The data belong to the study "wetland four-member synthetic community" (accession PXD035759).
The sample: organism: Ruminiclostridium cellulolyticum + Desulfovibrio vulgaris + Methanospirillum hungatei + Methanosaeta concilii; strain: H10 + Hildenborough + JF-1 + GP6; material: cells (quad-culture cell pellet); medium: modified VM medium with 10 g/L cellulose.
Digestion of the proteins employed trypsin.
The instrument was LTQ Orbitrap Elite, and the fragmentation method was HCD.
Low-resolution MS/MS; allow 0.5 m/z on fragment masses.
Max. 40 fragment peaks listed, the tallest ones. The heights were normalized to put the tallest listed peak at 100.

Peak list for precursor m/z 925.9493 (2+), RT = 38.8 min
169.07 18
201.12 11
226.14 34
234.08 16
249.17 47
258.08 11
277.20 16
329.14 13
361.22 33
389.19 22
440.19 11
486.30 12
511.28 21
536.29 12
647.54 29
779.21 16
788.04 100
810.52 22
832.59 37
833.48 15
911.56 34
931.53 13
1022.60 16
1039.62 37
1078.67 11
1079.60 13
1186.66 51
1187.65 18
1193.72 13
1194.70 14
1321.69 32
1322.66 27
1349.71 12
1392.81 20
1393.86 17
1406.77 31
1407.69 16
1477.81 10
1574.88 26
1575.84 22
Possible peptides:
1. YLPAGYFQTYGSEQVK: very high, 99%
Chemical formula: C87H123N19O26
Precursor mass error: -2.5 ppm
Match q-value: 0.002
Organism: Ruminiclostridium cellulolyticum
Observed mass: 1849.884 Da
Order not shown by the fragments: Y1-L2, P3-A4, Y10-K16
Peak assignments:
810.52: y7
911.56: y8
1039.62: y9
1186.66: y10
1349.71: y11
1406.77: y12
1574.88: y14
788.04: y14++
277.20: b2
486.30: y4-NH3
1022.60: y9-NH3
779.21: y14-H2O++
249.17: a2
647.54: y6 or b6-H2O
1477.81: y13 or b13
1407.69: y12 isotope
1575.84: y14 isotope